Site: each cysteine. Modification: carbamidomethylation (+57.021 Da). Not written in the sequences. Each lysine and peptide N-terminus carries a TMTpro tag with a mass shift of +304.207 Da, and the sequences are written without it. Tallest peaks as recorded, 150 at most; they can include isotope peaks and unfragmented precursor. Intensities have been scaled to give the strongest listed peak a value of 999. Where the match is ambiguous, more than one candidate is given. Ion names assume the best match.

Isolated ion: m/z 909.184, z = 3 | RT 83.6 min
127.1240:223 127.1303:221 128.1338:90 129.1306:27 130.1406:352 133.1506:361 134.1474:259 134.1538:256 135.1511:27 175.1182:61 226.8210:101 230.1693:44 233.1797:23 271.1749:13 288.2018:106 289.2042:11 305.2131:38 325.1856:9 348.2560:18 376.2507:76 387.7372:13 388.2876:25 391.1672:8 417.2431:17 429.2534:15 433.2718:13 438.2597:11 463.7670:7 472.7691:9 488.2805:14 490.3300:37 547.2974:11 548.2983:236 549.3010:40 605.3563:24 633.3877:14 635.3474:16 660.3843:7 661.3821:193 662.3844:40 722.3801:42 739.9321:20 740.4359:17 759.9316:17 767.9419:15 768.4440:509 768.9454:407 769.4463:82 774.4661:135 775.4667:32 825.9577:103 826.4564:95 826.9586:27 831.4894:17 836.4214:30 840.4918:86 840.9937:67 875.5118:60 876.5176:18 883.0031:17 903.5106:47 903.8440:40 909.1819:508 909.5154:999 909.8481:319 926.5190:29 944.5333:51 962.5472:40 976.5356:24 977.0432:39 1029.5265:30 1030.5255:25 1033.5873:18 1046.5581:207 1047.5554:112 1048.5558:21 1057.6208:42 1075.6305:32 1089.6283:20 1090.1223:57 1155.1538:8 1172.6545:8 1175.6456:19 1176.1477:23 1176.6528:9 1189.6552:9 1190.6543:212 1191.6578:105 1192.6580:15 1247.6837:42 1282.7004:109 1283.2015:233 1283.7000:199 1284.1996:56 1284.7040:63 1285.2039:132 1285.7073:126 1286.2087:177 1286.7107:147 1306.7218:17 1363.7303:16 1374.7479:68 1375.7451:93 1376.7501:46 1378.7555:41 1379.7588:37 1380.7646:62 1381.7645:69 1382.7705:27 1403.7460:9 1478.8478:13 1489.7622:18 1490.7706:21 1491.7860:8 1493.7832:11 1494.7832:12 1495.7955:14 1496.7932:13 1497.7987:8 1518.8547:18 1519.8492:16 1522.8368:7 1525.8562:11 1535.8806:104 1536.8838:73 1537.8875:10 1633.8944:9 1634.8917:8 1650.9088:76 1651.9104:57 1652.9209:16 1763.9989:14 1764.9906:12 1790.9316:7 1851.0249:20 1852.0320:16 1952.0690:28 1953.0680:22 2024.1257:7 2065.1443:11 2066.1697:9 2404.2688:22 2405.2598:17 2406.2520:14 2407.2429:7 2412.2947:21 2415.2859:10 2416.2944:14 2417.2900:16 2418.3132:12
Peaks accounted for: y1 +R 175.1182, y2 +L 288.2018, y3 +E 417.2431, y4 +A 488.2805, y5 +F 635.3474, y6 +S 722.3801, y7 +N 836.4214, y9 +PL 1046.5581, y10 +K 1478.8478, y10 2+ 739.9321, y11 +G 1535.8806, y11 2+ 768.4440, y12 +N(+0.98) 1650.9088, y12 2+ 825.9577, y13 +L 1763.9989, y14 +S 1851.0249, y15 +T 1952.0690, y15 2+ 976.5356, y16 +I 2065.1443, y17 2+ +I 1089.6283, y19 2+ +GD 1175.6456, b1 +A 376.2507, b2 +G 433.2718, b3 +D 548.2983, b4 +I 661.3821, b5 +I 774.4661, b6 +T 875.5118, b7 +S 962.5472, b8 +L 1075.6305, b9 +N(+0.98) 1190.6543, b10 +G 1247.6837, b11 2+ +K 840.4918, b17 2+ 1155.1538, y2-NH3 271.1749, y9-NH3 1029.5265, y11-NH3 1518.8547, y11-NH3 2+ 759.9316, y12-NH3 1633.8944, b7-H2O 944.5333, b8-H2O 1057.6208, b9-H2O 1172.6545, b11-H2O 2+ 831.4894, a1 348.2560, a4 633.3877, parent-NH3 3+ 903.5106, parent 3+ 909.1819, int. PLN 325.1856, int. GK 490.3300, int. N(+0.98)GK 605.3563, tag ion 305.2131, tag reporter 127.1240, tag reporter 127.1303, tag reporter 128.1338, tag reporter 129.1306, tag reporter 130.1406, tag reporter 133.1506, tag reporter 134.1474, tag reporter 134.1538, tag reporter 135.1511, y2 isotope 289.2042, b3 isotope 549.3010, b4 isotope 662.3844, y10 2+ isotope 740.4359, y11 2+ isotope 768.9454, y11 2+ 2nd isotope 769.4463, b5 isotope 775.4667, y12 2+ isotope 826.4564, y12 2+ 2nd isotope 826.9586, b11 2+ isotope 840.9937, b6 isotope 876.5176, parent-NH3 3+ isotope 903.8440, parent 3+ isotope 909.5154, parent 3+ 2nd isotope 909.8481, y15 2+ isotope 977.0432, y9-NH3 isotope 1030.5255, y9 isotope 1047.5554, y9 2nd isotope 1048.5558, y19 2+ isotope 1176.1477, y19 2+ 2nd isotope 1176.6528, b9 isotope 1191.6578, b9 2nd isotope 1192.6580, y11-NH3 isotope 1519.8492, y11 isotope 1536.8838, y11 2nd isotope 1537.8875, y12-NH3 isotope 1634.8917, y12 isotope 1651.9104, y12 2nd isotope 1652.9209, y13 isotope 1764.9906, y14 isotope 1852.0320, y15 isotope 1953.0680
Candidates, best first:
1. AGDIITSLN(+0.98)GKPLNSFAELR (99%)
Calculated mass: 2724.5307 Da
Intensity explained: 77%
Cleavages seen: 18 of 19
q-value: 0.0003
Precursor neutral mass: 2724.530 Da

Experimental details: The digestion used trypsin. Data acquired on Orbitrap Fusion Lumos.